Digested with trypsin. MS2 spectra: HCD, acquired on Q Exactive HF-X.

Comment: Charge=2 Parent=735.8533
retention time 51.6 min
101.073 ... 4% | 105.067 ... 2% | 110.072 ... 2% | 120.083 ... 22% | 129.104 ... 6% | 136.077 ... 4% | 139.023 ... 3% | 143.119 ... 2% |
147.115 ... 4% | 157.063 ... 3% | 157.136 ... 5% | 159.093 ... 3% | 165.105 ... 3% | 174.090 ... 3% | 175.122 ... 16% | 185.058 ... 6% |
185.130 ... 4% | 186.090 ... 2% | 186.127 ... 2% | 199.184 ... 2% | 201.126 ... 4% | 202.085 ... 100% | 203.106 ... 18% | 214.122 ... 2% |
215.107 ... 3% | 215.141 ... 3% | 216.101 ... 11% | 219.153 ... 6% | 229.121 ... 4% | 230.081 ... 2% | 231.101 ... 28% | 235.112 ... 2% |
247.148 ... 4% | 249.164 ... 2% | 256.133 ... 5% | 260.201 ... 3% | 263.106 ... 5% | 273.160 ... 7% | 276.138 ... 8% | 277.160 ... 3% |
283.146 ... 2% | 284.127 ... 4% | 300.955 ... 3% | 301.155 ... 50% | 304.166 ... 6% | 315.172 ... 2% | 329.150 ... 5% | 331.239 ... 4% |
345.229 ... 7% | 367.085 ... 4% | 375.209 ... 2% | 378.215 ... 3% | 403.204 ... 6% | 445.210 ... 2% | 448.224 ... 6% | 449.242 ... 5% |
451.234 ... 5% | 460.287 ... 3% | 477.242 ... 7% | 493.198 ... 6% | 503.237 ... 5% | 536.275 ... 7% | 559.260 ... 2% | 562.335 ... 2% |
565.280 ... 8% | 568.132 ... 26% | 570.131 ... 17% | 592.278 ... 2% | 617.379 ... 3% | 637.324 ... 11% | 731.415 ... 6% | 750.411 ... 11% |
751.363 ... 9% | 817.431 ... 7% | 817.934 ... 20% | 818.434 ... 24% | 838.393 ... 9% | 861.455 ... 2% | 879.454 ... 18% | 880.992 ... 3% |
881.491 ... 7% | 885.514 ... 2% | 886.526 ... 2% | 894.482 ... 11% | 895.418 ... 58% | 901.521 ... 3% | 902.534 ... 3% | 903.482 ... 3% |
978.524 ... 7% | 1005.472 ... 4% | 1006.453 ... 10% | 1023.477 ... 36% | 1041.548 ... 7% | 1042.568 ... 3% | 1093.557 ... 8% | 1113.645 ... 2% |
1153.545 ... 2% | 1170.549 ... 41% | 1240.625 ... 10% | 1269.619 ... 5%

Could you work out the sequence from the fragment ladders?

Taking the precursor at m/z 735.8533 with its charge of 2+, we get a neutral mass of 1469.692 Da.

y series | from C-terminus | start H2O + H+ (19.018):
y1 175.122: +156.104 = R
y2 304.166: +129.044 = E
y3 451.234: +147.068 = F
y4 565.280: +114.046 = N
y5 751.363: +186.083 = W
y6 838.393: +87.030 = S
y7 895.418: +57.025 = G
y8 1023.477: +128.059 = Q
y9 1170.549: +147.072 = F
y10 1269.619: +99.070 = V
What remains between the final y ion and the whole peptide (MH+)? 201.08 = a gap that fits N + S (order open)

b fragments, read from the N-terminus, starting with one proton (1.007):
b2 202.085: +201.078 = a gap that fits N + S (order open)
b3 301.155: +99.070 = V
b4 448.224: +147.069 = F

Partial sequence: {201.078}VFQGSWNFER.

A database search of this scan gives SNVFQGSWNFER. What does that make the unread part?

- SN: calculated 201.075, observed 201.078
The peptide's calculated mass is 1469.669 Da.

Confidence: high
What each peak is:
175.122	y1+ +R
304.166	y2+ +E
451.234	y3+ +F
565.280	y4+ +N
751.363	y5+ +W
838.393	y6+ +S
895.418	y7+ +G
1023.477	y8+ +Q
1170.549	y9+ +F
1269.619	y10+ +V
202.085	b2+ +SN
301.155	b3+ +V
448.224	b4+ +F
1005.472	y8-H2O+
1006.453	y8-NH3+
503.237	y8-H2O++
185.058	b2-NH3+
283.146	b3-H2O+
284.127	b3-NH3+
559.260	b5-NH3+
174.090	a2+
273.160	a3+
186.090	internal QG
186.127	internal NV-CO
214.122	internal NV
219.153	internal VF-CO
247.148	internal VF
276.138	internal FQ
375.209	internal VFQ
101.073	imm. Q
120.083	imm. F
159.093	imm. W
Probable second peptide in the scan: TEFDVELTSAGSSK/2 at m/z 735.86, with y1+ 147.115, b2+ 231.101, y5+ 449.242, b4+ 493.198, y6+ 536.275, y7+ 637.324, y8+ 750.411, y9+ 879.454, y10+ 978.524, y11+ 1093.557, y12+ 1240.625